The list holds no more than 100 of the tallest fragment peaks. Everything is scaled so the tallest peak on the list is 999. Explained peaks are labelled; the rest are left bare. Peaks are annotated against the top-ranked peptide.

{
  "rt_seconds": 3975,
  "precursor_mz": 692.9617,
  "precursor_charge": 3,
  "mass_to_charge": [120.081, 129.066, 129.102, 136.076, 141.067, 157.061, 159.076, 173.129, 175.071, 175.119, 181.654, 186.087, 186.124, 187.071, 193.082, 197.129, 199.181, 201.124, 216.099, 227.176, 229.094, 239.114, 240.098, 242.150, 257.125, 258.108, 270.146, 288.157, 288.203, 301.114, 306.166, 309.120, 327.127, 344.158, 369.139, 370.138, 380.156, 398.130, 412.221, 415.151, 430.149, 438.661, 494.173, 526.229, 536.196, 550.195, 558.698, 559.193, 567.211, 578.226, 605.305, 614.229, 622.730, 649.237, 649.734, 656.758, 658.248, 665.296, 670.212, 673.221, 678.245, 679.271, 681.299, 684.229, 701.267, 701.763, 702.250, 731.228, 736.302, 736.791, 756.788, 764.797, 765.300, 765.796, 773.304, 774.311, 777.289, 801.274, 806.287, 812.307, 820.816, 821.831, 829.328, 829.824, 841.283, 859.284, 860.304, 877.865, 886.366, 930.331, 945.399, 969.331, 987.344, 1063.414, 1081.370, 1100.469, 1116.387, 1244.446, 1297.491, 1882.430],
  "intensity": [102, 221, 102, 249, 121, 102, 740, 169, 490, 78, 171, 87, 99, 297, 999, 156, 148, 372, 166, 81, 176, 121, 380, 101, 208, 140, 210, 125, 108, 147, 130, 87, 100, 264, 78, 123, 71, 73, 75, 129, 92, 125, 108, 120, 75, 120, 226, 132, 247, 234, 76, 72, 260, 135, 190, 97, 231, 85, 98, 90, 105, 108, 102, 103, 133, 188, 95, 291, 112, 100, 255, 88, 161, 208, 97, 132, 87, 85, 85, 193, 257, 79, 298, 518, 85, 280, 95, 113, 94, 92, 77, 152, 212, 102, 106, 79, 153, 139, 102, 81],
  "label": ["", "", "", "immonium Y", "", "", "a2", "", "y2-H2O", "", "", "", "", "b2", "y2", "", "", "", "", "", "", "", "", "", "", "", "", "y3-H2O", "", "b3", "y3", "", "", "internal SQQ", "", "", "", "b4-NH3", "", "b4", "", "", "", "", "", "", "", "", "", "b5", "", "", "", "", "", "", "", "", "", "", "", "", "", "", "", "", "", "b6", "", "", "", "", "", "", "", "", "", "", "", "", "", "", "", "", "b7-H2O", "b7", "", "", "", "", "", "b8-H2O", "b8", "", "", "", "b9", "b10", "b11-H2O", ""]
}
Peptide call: DANNYEQQEQASQQILSS, carrying an aluminium ion in place of three protons (+23.958 Da) at an undetermined site
Probability: 0.90
Precursor neutral mass: 2075.863 Da

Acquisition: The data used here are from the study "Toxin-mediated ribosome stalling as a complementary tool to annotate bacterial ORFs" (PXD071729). Source species: Mycobacterium tuberculosis H37Rv. Proteins were digested with trypsin. MS instrument: Orbitrap Eclipse.